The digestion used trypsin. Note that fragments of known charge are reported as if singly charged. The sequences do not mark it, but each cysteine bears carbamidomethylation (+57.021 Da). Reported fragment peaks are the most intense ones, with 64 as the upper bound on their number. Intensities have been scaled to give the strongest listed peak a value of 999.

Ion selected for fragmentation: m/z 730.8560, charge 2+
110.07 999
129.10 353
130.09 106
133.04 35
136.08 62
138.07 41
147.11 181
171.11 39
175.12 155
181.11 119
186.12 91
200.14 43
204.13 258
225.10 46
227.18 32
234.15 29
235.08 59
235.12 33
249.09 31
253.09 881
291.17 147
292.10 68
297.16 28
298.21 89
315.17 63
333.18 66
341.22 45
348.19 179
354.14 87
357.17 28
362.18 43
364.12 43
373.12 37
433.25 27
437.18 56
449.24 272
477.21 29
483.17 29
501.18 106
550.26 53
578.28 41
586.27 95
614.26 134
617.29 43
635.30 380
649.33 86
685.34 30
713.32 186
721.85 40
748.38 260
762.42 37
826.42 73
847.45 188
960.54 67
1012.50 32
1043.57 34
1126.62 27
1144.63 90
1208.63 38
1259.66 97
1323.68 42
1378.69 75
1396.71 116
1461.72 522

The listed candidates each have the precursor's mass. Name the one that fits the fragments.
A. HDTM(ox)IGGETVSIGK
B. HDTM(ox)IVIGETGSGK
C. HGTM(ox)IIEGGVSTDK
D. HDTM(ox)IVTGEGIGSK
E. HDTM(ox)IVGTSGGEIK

Candidate B.

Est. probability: 99%
Ion assignments: imm(H) at 110.07; y1-18 at 129.10; y1-17 at 130.09; y1 at 147.11; int IG at 171.11; y2-18 at 186.12; y2 at 204.13; a2 at 225.10; b2-18 at 235.08; int TM(ox) at 249.09; b2 at 253.09; y3 at 291.17; y4 at 348.19; b3 at 354.14; int TM(ox)I at 362.18; int DTM(ox) at 364.12; b4-64 at 437.18; y5 at 449.24; b4-18 at 483.17; b4 at 501.18; b5-64 at 550.26; y6 at 578.28; a5 at 586.27; b5 at 614.26; y7-18 at 617.29; y7 at 635.30; b6-64 at 649.33; b6 at 713.32; prec-18(2+) at 721.85; y8 at 748.38; b7 at 826.42; y9 at 847.45; y10 at 960.54; y11-64 at 1043.57; y12-64 at 1144.63; y12 at 1208.63; y13-64 at 1259.66